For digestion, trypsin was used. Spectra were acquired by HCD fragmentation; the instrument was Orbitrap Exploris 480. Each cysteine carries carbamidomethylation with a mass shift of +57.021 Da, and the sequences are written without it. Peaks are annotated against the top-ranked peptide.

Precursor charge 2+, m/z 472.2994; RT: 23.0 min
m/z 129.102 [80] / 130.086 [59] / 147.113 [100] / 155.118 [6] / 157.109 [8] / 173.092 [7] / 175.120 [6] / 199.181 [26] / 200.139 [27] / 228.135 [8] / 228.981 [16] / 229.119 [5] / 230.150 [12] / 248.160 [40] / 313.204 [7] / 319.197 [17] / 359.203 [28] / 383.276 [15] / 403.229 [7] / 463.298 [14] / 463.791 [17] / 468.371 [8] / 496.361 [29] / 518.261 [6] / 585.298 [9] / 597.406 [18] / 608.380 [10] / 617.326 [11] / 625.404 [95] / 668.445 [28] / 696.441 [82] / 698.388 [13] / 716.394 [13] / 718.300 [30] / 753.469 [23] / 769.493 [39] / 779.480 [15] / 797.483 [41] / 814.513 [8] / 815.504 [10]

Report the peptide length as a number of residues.
8 residues long.

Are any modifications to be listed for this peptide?
None.

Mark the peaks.
m/z 147.113: y1
m/z 248.160: y2
m/z 319.197: y3
m/z 383.276: b3
m/z 496.361: b4
m/z 625.404: b5
m/z 313.204: b5(2+)
m/z 696.441: b6
m/z 797.483: b7
m/z 129.102: y1-H2O
m/z 130.086: y1-NH3
m/z 230.150: y2-H2O
m/z 608.380: b5-NH3
m/z 779.480: b7-H2O
m/z 597.406: a5
m/z 668.445: a6
m/z 769.493: a7
m/z 463.298: prec-H2O(2+)
m/z 463.791: prec-NH3(2+)
m/z 173.092: internal-AT

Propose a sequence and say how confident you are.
{"RILIEATK": "99%"}

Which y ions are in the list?
y1, y2 and y3.

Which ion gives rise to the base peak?
Peak at m/z 147.113, assigned y1: the last residue (K), charge 1+.

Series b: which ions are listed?
b3, b4, b5, b6 and b7.

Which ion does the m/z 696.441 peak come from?
You are looking at b6 at m/z 696.441, which corresponds to the first 6 residues (RILIEA), charge 1+.